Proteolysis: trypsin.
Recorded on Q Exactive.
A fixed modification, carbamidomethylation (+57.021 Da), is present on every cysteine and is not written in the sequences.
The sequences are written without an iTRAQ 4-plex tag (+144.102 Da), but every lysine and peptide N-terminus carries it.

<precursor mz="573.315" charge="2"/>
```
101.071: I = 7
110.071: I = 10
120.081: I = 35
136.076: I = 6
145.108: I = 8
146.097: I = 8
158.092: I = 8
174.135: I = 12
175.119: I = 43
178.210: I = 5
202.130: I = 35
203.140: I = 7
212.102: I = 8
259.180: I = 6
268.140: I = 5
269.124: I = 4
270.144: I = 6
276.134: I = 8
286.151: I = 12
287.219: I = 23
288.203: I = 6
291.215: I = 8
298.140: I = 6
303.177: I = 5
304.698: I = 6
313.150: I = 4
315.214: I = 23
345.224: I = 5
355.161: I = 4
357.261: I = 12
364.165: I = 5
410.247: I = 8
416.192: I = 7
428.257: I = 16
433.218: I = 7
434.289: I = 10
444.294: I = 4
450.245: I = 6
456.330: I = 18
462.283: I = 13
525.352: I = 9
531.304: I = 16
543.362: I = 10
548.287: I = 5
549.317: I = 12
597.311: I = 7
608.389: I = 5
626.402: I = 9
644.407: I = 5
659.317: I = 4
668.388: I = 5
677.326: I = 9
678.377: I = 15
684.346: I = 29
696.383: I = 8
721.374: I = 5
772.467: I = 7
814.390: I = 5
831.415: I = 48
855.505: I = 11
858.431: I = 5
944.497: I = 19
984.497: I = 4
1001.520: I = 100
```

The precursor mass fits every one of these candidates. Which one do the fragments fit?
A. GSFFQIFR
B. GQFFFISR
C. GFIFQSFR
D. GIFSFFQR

D. Matched b and y ions by option: 3 for A, 3 for B, 5 for C and 12 for D.

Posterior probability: 99%
Assignments: imm(Q) (101.07), imm(F) (120.08), tag ion (145.11), y1-NH3 (158.09), a1 (174.14), y1 (175.12), b1 (202.13), FQ internal (276.13), y2-NH3 (286.15), a2 (287.22), y2 (303.18), b2 (315.21), y3-NH3 (433.22), a3 (434.29), y3 (450.25), b3 (462.28), b4-H2O (531.30), b4 (549.32), y4 (597.31), a5 (668.39), b5-H2O (678.38), y5 (684.35), b5 (696.38), y6-NH3 (814.39), y6 (831.42), y7 (944.50)